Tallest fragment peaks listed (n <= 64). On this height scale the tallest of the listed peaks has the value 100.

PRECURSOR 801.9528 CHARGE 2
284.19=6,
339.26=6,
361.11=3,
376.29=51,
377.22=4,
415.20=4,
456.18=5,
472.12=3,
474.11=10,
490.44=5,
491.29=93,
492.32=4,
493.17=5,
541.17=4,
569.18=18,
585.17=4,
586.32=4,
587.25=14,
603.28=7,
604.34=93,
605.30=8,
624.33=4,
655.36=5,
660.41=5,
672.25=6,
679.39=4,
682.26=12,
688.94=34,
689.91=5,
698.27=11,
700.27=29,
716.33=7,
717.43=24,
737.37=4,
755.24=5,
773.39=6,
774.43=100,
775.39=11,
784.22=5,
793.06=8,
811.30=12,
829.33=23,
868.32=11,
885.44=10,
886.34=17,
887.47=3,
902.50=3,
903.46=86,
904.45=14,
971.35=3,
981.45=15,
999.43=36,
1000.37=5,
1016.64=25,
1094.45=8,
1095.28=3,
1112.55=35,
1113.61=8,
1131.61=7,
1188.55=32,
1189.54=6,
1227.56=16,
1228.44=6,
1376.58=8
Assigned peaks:
b3	284.19
y1	376.29
y1 13C	377.22
b4	415.20
b5	472.12
y2	491.29
y2 13C	492.32
b6-H2O	569.18
y3-H2O	586.32
b6	587.25
y3	604.34
y3 13C	605.30
y10²⁺	660.41
b7-H2O	682.26
y11²⁺	688.94
b7	700.27
y4	717.43
y5	774.43
y5 13C	775.39
prec-H2O²⁺	793.06
b8-H2O	811.30
b8	829.33
b9-H2O	868.32
y6-H2O	885.44
b9	886.34
b9 13C	887.47
y6	903.46
y6 13C	904.45
b10-H2O	981.45
b10	999.43
b10 13C	1000.37
y7	1016.64
b11-H2O	1094.45
b11-H2O 13C	1095.28
b11	1112.55
y8	1131.61
y9	1188.55
y9 13C	1189.54
b12	1227.56
b12 13C	1228.44
y11	1376.58
Sequence: LLGMGDIEGLIDK(tmt) (prob. 0.99)
Modifications: a TMT 6/10/11-plex tag on K13; Molecular formula: C68[13C]4H124N15[15N]O22S; Matched intensity: 88%; Protein: Signal recognition particle subunit SRP54 (SRP54, P61011); Precursor neutral mass: 1601.891 Da; Residues the ladder does not order: none

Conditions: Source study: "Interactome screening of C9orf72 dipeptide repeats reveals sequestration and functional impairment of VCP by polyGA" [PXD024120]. Source organism: Homo sapiens. Sample details: strain: HEK293T; material: cells; extract: streptavidin pull-down of biotinylated proteins; mixed conditions: BioID2 alone, BioID2-polyGP, -polyGA, -polyPA, -polyGR, -polyPR, pools. Peptides were generated by digestion with trypsin. MS/MS on Orbitrap Fusion Lumos, fragmentation by CID. Fragment tolerance: 0.5 m/z.